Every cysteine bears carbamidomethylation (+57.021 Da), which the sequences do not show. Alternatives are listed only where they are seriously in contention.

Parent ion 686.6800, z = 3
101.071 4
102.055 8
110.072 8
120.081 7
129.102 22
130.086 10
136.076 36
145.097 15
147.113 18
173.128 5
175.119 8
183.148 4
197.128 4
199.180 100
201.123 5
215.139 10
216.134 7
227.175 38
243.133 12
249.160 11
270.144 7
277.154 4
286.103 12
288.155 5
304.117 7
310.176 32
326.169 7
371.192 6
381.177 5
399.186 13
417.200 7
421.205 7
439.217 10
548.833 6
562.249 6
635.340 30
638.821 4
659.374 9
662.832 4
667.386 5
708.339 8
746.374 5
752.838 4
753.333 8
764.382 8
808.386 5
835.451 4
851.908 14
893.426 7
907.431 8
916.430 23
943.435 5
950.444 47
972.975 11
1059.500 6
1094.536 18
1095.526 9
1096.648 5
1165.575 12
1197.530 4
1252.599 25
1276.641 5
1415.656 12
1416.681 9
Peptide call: none found
Observed mass: 2057.018 Da

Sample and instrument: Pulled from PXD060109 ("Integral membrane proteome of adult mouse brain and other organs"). The specimen is from Mus musculus. Sample details: genotype: wild type; material: bladder; extract: integral membrane fraction (carbonate-extracted); time: adult. The proteins had been digested by trypsin.